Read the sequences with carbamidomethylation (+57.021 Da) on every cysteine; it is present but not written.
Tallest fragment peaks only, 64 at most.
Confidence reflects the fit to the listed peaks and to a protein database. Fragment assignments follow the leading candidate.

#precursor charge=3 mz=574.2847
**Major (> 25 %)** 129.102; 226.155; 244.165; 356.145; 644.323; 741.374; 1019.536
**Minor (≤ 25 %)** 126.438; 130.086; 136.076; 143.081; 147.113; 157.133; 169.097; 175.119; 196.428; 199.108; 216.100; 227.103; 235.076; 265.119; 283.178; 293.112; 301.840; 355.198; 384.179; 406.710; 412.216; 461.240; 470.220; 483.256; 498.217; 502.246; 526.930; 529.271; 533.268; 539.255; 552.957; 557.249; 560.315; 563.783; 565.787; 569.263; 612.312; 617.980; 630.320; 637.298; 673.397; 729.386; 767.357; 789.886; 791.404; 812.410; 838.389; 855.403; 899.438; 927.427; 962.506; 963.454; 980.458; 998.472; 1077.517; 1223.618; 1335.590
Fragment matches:
y1+	147.113
y2+	244.165
y4+	502.246
y6+	644.323
y7+	741.374
y8+	812.410
y8++	406.710
y9+	927.427
y10+	998.472
y11++	563.783
y12+	1223.618
y12++	612.312
y15++	789.886
b2+	143.081
b5+	498.217
b10+	980.458
b11+	1077.517
b11++	539.255
y1-H2O+	129.102
y1-NH3+	130.086
y2-H2O+	226.155
y3-H2O+	355.198
b10-NH3+	963.454
b12-H2O++	565.787
a5+	470.220
internal AP	169.097
internal PE-CO	199.108
internal PE	227.103
internal PEE	356.145
internal PKAD	412.216
internal PKADA	483.256
Top candidate: AAPEEPKADAPAAEEPK 0.99
Theoretical neutral mass: 1719.8315 Da
Error: +0.4 ppm
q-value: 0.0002
From protein: 14-3-3 domain-containing protein (SMACR_00625, A0A8S8ZRF9)
Protein positions: 244-260
Taxon: Sordaria macrospora
Stretches of unproven order: P3-E5

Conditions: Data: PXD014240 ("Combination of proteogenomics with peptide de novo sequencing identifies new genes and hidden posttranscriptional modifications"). Organism of origin: Sordaria macrospora. Digested with trypsin.